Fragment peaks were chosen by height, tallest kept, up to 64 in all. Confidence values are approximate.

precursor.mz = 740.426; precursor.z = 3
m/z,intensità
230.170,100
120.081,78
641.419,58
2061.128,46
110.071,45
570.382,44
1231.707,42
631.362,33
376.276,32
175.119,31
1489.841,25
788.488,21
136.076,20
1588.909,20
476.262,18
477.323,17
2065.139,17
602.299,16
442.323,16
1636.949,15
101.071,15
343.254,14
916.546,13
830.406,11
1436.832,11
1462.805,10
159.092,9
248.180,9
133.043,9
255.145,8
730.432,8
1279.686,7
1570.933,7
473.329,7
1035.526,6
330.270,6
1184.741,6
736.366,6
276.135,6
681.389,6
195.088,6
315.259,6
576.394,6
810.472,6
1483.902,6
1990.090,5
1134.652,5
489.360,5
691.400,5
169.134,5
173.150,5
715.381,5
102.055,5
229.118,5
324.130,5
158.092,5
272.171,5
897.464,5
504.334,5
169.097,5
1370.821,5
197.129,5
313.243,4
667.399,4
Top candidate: (+229.16)-KGTDVPK(+229.16)WISIMTER
Reliability: 0.70
Lower-ranked matches: K(+229.16)GTDVPK(+229.16)WISIMTER, probability 0.10; something unlisted, probability 0.20
The fragments leave the site open.
Precursor neutral mass: 2218.256 Da
Fragment annotation (top candidate): imm(E) (102.06) | y(1)-NH3 (158.09) | imm(W) (159.09) | y(1) (175.12) | cleaved tag (230.17) | a(1) (330.27) | b(4) (631.36) | b(5) (730.43) | y(6) (736.37) | y(8) (1035.53) | b(7) (1184.74) | b(8) (1370.82) | b(9) (1483.90) | y(10) (1489.84) | b(10) (1570.93) | y(11) (1588.91)

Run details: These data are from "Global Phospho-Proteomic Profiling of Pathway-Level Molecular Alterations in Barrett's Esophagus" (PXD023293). Sample origin: Homo sapiens. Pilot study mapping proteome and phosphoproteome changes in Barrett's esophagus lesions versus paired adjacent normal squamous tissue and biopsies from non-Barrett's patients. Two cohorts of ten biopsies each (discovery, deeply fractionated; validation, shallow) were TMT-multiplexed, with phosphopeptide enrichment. Experimental condition: material: esophageal biopsy; multiplexed: Barrett's esophagus, paired adjacent normal and non-Barrett's control biopsies. Digestion of the proteins employed trypsin. What were the spectra measured on? Q Exactive HF-X. Multiply charged fragments may be listed at their singly charged m/z, since the data were charge-deconvoluted.